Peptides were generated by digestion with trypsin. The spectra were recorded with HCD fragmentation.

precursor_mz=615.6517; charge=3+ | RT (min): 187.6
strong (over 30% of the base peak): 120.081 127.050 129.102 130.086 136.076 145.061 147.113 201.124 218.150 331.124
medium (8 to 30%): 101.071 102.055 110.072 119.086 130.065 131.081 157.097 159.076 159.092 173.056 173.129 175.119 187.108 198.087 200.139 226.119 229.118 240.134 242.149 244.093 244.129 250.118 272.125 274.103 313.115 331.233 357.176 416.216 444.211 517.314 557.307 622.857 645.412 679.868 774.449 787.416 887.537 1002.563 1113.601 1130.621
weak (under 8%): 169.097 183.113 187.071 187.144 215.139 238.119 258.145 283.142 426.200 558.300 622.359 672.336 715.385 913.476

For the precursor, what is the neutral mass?
1843.933 Da, found by subtracting 1.00728 from the m/z and multiplying the difference by 3.

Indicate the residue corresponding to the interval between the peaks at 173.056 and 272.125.
With a residue mass of 99.068, valine (V) matches the gap of 99.069.

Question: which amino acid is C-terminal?
Lysine (K).

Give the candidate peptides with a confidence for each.
1. GDVGSADIQDLEKWLAK: confident

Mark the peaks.
147.11 y1+, 218.15 y2+, 331.23 y3+, 517.31 y4+, 645.41 y5+, 774.45 y6+, 887.54 y7+, 1002.56 y8+, 1130.62 y9+, 622.36 y10++, 679.87 y11++, 715.39 y12++, 787.42 y14++, 558.30 y15+++, 173.06 b2+, 272.13 b3+, 129.10 y1-H2O+, 130.09 y1-NH3+, 200.14 y2-H2O+, 201.12 y2-NH3+, 1113.60 y9-NH3+, 557.31 y9-NH3++, 145.06 a2+, 244.13 a3+, 274.10 int(SAD), 331.12 int(GSAD), 357.18 int(DIQ), 101.07 imm Q, 102.06 imm E, 159.09 imm W, 622.86 y10++ iso1